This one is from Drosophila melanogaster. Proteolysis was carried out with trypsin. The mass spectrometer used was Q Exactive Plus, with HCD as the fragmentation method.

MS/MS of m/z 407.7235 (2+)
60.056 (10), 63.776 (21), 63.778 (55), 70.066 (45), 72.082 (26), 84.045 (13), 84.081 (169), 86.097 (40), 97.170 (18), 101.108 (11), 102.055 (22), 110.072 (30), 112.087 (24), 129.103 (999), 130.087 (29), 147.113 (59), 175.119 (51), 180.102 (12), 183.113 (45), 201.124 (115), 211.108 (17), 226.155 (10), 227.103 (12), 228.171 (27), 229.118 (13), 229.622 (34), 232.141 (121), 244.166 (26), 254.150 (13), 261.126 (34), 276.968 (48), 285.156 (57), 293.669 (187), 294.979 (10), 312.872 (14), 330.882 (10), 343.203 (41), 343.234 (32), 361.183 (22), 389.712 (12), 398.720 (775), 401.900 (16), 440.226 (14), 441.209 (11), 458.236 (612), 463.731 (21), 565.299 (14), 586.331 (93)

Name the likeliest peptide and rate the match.
1. EVKPEGR: 99%

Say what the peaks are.
70.066 (imm P), 72.082 (imm V), 84.045 (imm E-H2O), 84.081 (imm K-NH3), 101.108 (imm K), 102.055 (a1), 112.087 (imm R-NH3), 175.119 (y1), 201.124 (a2), 211.108 (b2-H2O), 226.155 (int. KP), 227.103 (int. PE), 228.171 (int. VK), 229.118 (b2), 229.622 (y4++), 232.141 (y2), 285.156 (y5-NH3++), 293.669 (y5++), 343.203 (y6++), 361.183 (y3), 398.720 (precursor-H2O++), 440.226 (y4-H2O), 441.209 (y4-NH3), 458.236 (y4), 565.299 (b5-H2O), 586.331 (y5)

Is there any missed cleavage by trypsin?
No.

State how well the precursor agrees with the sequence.
The calculated value is m/z 407.7245, and the resulting error is -2.5 ppm.